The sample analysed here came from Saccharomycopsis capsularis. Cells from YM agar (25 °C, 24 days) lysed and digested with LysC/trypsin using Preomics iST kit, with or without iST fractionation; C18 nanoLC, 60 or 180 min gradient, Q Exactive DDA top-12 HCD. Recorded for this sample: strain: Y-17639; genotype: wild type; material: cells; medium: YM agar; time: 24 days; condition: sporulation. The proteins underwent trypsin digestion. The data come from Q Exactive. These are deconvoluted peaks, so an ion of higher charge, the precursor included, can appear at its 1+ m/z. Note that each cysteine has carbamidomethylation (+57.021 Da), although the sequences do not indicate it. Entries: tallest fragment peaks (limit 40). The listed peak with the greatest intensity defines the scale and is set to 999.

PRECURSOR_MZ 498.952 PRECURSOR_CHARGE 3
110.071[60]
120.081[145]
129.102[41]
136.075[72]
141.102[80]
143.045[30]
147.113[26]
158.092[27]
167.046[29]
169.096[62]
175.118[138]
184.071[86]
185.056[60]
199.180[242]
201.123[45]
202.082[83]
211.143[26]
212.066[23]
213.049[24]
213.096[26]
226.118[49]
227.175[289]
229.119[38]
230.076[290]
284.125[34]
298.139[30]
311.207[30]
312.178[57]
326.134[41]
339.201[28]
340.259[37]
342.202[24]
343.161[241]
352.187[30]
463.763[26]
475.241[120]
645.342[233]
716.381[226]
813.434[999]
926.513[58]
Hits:
1. NDLLILPAGIYHR | near certain
Formula: C69H111N19O18
Theoretical neutral mass: 1493.8354 Da
Share of listed intensity explained: 87%
Backbone bonds with an ion: 9 of 12
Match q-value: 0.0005
Source protein: Acireductone dioxygenase (ADI1, A0AAV5QT01)
Protein positions: 119-131
Measured neutral mass: 1493.834 Da
Annotated peaks:
  110.07 H immonium
  136.08 Y immonium
  141.10 internal-PA-CO
  158.09 y1-NH3
  169.10 internal-PA
  175.12 y1
  199.18 internal-LL-CO
  201.12 internal-DL-CO
  202.08 a2
  211.14 internal-LP
  212.07 b2-H2O
  213.05 b2-NH3
  226.12 internal-PAG
  227.18 internal-LL
  229.12 internal-DL
  230.08 b2
  312.18 y2
  326.13 b3-NH3
  339.20 internal-LPAG
  340.26 internal-LLI
  342.20 internal-DLL
  343.16 b3
  463.76 y8++
  475.24 y3
  645.34 y5
  716.38 y6
  813.43 y7
  926.51 y8